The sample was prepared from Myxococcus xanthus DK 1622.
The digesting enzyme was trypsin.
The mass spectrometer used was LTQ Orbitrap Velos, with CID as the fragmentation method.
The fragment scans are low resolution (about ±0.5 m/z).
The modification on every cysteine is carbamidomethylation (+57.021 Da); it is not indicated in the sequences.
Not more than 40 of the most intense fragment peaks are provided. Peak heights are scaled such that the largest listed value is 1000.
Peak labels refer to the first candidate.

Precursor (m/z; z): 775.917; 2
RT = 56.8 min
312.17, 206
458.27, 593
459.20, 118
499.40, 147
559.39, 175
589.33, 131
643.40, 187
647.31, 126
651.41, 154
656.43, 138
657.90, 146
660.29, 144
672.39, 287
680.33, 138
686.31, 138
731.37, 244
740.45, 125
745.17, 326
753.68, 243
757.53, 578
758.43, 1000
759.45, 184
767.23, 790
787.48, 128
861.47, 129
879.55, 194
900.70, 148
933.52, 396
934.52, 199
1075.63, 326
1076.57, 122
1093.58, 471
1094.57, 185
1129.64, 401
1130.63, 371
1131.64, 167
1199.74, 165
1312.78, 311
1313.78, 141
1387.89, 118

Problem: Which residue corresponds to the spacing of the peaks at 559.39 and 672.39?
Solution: A residue mass of 113.08, that of leucine or isoleucine (L/I), matches the observed gap of 113.00.

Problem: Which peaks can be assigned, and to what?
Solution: 458.27 [y4], 559.39 [y5 +T], 672.39 [y6 +L], 787.48 [y7 +D], 900.70 [y8 +I], 1199.74 [y11 +NGQ], 1312.78 [y12 +L], 651.41 [b6], 879.55 [b8 +ID], 1093.58 [b10 +LT], 861.47 [b8-H2O], 1075.63 [b10-H2O], 767.23 [parent-H2O++], 459.20 [y4 iso1], 1094.57 [b10 iso1], 1313.78 [y12 iso1]

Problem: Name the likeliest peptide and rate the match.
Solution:
1) HTLNGQIDLTPVDK (firm)

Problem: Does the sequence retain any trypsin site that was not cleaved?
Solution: Zero.

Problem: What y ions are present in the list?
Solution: y4, y5, y6, y7, y8, y11 and y12.

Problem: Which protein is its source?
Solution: TonB-dependent receptor (MXAN_6911, Q1CX48), residues 576 to 589.